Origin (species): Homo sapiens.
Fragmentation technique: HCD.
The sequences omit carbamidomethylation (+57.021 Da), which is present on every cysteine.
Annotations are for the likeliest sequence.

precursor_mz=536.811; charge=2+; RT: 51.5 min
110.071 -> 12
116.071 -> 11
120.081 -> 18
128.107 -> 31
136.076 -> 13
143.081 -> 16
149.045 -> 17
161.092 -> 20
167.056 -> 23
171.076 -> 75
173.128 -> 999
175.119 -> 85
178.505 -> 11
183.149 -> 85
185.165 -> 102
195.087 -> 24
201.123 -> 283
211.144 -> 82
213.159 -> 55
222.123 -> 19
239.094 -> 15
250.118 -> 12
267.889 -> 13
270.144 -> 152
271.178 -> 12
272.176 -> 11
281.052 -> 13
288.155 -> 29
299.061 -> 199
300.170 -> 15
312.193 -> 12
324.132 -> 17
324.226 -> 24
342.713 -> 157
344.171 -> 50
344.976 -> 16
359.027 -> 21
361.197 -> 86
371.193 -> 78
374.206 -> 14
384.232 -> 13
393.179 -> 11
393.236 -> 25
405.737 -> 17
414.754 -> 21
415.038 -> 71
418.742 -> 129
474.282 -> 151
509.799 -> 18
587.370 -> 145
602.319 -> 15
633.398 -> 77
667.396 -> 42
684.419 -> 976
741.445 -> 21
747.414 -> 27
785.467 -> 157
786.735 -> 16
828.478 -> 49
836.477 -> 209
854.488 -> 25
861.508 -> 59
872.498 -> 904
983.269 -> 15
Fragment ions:
175.119 → y1 +R
361.197 → y2 +W
474.282 → y3 +I
587.370 → y4 +I
684.419 → y5 +P
342.713 → y5^2
785.467 → y6 +T
393.236 → y6^2
872.498 → y7 +S
201.123 → b2 +SL
288.155 → b3 +S
344.171 → y2-NH3
667.396 → y5-NH3
384.232 → y6-H2O^2
854.488 → y7-H2O
270.144 → b3-H2O
371.193 → b4-H2O
173.128 → a2
183.149 → int. PI-CO
211.144 → int. PI
272.176 → int. IW-CO
300.170 → int. IW
312.193 → int. TPI
324.226 → int. PII
Hits:
- SLSTPIIWR (prob. 99%)
Intensity explained: 75%